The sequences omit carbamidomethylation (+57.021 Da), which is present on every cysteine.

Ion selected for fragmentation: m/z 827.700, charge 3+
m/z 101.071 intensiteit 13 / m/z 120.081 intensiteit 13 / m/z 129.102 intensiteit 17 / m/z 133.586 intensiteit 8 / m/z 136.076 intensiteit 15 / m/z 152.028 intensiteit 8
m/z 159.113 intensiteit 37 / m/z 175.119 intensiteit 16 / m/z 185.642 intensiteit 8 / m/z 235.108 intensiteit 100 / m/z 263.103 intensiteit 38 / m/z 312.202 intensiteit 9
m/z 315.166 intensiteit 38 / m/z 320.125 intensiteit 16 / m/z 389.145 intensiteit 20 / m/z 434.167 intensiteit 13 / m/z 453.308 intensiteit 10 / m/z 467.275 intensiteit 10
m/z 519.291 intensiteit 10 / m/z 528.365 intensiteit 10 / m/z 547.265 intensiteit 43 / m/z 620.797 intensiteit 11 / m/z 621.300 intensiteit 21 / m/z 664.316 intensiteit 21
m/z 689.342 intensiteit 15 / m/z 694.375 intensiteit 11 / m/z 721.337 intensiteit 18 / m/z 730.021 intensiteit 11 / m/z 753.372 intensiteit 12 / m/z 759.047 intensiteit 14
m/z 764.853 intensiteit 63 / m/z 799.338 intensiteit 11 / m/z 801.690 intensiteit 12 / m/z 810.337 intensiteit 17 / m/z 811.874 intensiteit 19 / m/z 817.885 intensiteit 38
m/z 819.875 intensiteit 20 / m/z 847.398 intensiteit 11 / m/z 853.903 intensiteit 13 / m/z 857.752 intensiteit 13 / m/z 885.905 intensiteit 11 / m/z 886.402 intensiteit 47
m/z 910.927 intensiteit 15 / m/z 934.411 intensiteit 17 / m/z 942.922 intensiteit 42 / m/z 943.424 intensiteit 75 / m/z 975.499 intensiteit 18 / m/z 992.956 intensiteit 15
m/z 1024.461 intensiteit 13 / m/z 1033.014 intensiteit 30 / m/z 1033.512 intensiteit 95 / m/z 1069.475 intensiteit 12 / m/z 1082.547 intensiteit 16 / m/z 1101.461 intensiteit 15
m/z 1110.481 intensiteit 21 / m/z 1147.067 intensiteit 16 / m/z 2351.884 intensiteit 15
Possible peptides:
* DFGNYNNQSSNFGPM(ox)KGGNFGGR [90%]
Modified residues: oxidation on M15 | Chemical formula: C105H149N33O36S | Theoretical neutral mass: 2480.0564 Da | Backbone bonds with an ion: 11 of 22 | Precursor neutral mass: 2480.078 Da
Fragment assignments: 235.108 a2; 943.424 y18++ isotope; 764.853 y15++; 547.265 y11++; 942.922 y18++; 263.103 b2; 664.316 y7; 819.875 y16-H2O++; 721.337 y14++; 934.411 y18-NH3++; 320.125 b3; 175.119 y1; 136.076 imm(Y); 910.927 y18-CH4SO++; 689.342 y14-CH4SO++; 853.903 y17-CH4SO++; 1024.461 y19++; 101.071 imm(Q); 120.081 imm(F); 434.167 b4; 885.905 y17++; 620.797 y12++

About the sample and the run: Species: Homo sapiens. The sample: strain: K562; material: nuclear fraction; extract: total protein; method: nanoLC-MS/MS Q Exactive Plus, data-dependent. The data were collected using HCD fragmentation.